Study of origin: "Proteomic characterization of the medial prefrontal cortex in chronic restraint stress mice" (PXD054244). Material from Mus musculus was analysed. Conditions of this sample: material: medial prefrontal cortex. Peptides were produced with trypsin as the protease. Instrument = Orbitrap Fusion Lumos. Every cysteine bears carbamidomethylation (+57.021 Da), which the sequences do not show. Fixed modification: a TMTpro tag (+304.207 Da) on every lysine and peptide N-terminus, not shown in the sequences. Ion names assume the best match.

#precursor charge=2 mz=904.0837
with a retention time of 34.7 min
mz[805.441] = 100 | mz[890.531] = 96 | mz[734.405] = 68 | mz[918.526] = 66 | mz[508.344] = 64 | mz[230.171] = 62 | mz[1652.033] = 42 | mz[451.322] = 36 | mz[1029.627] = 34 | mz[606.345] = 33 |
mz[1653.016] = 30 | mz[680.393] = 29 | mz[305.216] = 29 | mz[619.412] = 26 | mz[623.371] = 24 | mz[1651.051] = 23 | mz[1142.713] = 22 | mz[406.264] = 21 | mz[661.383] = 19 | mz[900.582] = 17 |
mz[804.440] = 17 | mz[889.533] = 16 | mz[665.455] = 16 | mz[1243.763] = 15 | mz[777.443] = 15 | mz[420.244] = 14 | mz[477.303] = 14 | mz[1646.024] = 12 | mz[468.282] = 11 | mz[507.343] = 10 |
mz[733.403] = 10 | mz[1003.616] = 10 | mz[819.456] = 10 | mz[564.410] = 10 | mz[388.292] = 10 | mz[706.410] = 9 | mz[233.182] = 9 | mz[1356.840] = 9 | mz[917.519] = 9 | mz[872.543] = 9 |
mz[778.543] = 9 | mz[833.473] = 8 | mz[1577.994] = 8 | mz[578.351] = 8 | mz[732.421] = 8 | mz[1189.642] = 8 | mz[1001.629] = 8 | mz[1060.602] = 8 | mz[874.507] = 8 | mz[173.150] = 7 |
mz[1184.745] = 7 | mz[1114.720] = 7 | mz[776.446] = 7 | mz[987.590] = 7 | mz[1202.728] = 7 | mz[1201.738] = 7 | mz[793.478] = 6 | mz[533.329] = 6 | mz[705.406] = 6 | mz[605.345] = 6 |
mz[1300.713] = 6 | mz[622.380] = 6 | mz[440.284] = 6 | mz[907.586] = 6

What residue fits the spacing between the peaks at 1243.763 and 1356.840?
A gap of 113.077 fits leucine or isoleucine (L/I), residue mass 113.084.

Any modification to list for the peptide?
Nope.

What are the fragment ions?
305.216 cleaved tag, 440.284 a_1, 451.322 y_1, 468.282 b_1, 564.410 y_2, 622.380 b_5++, 665.455 y_3, 778.543 y_4, 900.582 b_2, 907.586 y_5, 1001.629 a_3, 1029.627 b_3, 1114.720 a_4, 1142.713 b_4, 1243.763 b_5, 1356.840 b_6

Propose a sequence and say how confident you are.
YKEITLK, secure
Probable second peptide in the scan: DLQASLQEPAK, 2+, precursor 904.53. Ions: 533.329 b_2, 619.412 y_3, 661.383 b_3, 732.421 b_4, 819.456 b_5, 1060.602 b_7, 1189.642 b_8